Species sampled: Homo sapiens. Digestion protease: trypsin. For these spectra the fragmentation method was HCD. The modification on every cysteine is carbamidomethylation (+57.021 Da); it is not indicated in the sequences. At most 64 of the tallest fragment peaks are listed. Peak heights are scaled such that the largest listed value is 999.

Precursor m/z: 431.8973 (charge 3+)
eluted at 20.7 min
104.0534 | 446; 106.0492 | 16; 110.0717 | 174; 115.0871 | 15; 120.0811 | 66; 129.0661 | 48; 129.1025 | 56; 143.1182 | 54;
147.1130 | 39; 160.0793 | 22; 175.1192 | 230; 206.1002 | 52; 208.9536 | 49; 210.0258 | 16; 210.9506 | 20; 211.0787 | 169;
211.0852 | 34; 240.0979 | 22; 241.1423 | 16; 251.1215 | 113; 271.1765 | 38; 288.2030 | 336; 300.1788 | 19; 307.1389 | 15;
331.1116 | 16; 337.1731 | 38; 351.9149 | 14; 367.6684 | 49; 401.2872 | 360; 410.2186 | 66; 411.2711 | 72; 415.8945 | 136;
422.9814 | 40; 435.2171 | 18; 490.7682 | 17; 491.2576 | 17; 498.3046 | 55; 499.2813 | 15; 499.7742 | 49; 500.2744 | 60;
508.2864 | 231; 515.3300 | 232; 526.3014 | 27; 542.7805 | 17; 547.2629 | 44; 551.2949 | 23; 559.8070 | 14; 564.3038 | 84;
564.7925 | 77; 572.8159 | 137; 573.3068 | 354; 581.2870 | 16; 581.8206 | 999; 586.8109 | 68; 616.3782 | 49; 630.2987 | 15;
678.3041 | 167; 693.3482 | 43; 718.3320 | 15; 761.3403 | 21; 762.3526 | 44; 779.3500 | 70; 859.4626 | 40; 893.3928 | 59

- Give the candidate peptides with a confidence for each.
  MFRENTNIIR, 99%

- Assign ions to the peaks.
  [(104.0534, "M immonium"), (120.0811, "F immonium"), (175.1192, "y1"), (251.1215, "a2"), (271.1765, "y2-NH3"), (288.2030, "y2"), (300.1788, "y5-NH3(2+)"), (401.2872, "y3"), (435.2171, "b3"), (498.3046, "y4-NH3"), (499.2813, "y8-H2O(2+)"), (499.7742, "y8-NH3(2+)"), (500.2744, "y8-NH3(2+) M+1"), (508.2864, "y8(2+)"), (515.3300, "y4"), (547.2629, "internal FREN"), (572.8159, "y9-H2O(2+)"), (573.3068, "y9-NH3(2+)"), (581.8206, "y9(2+)"), (616.3782, "y5"), (678.3041, "b5"), (761.3403, "b6-H2O"), (779.3500, "b6"), (859.4626, "y7"), (893.3928, "b7")]

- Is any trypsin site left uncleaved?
  The count is 1, after R3.

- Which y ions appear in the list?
  y1, y2, y3, y4, y5, y7, y8 and y9.

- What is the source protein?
  Zinc finger protein 189 (ZNF189, O75820), residues 129 to 138.

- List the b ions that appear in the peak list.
  b3, b5, b6 and b7.